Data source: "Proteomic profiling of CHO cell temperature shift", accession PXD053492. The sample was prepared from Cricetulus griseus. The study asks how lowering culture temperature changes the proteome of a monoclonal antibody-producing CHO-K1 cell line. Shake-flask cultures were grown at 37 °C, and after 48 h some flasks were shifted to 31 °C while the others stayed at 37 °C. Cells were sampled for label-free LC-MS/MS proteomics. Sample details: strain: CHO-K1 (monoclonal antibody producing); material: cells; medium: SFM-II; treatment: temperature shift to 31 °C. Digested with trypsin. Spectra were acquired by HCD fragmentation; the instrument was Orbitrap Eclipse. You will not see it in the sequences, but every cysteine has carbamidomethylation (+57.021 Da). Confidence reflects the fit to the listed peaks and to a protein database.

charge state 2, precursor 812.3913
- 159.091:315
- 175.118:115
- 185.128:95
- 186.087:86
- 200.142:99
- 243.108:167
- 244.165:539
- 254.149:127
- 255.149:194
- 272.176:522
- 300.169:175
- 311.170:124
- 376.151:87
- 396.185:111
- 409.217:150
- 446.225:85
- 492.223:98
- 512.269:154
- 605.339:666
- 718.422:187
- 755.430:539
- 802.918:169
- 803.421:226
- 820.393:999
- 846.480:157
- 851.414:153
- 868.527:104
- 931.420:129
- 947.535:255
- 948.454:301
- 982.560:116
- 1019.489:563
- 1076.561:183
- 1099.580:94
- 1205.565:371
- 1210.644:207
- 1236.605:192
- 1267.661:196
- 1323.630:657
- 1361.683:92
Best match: LASFWAQPQDAFSR 90%
Elemental formula: C75H106N20O21
Calculated monoisotopic mass: 1622.7841 Da
Error: -9.9 ppm
Cleavages seen: 7 of 13
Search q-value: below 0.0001
Residues the ladder does not order: L1-A2, S3-F4, P8-A11, F12-S13
Peaks accounted for: 159.091 imm(W), 175.118 y1, 185.128 b2, 244.165 a3, 254.149 b3-H2O, 409.217 y3, 492.223 internal ASFW, 820.393 y7, 931.420 y8-NH3, 948.454 y8, 1019.489 y9, 1205.565 y10
Likely co-fragmented peptide: WLSCETQLPVSFR (2+), giving 300.169 b2, 605.339 y5, 718.422 y6, 846.480 y7, 1236.605 y10, 1323.630 y11